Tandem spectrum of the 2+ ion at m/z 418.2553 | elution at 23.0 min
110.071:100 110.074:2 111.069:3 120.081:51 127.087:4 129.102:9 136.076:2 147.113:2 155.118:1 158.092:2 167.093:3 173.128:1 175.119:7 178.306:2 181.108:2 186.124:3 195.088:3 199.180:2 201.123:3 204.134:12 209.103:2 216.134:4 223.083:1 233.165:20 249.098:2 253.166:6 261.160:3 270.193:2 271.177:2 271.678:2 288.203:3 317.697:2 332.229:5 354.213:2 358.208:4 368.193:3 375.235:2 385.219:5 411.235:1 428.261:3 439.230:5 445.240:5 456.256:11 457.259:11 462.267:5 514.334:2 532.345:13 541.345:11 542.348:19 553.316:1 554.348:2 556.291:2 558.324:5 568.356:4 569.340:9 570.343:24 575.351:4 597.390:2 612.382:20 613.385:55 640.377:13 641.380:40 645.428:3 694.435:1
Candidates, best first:
#1 IFLSSIR (more likely than not, 70%)
#2 FLLSK[+43.0058]GK (less likely, 5%)
Peak assignments for the leading candidate: F immonium at 120.081, y1-NH3 at 158.092, y1 at 175.119, a2 at 233.165, b2 at 261.160, y2-H2O at 270.193, y2-NH3 at 271.177, y2 at 288.203, y3-NH3 at 358.208, y3 at 375.235, y4-NH3 at 445.240, y4 at 462.267, y5-NH3 at 558.324, y5 at 575.351

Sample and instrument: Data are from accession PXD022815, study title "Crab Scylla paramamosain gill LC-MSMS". The biological material was derived from Scylla paramamosain. The digesting enzyme was trypsin. Tandem mass spectra were obtained on Orbitrap Fusion Lumos by means of HCD fragmentation.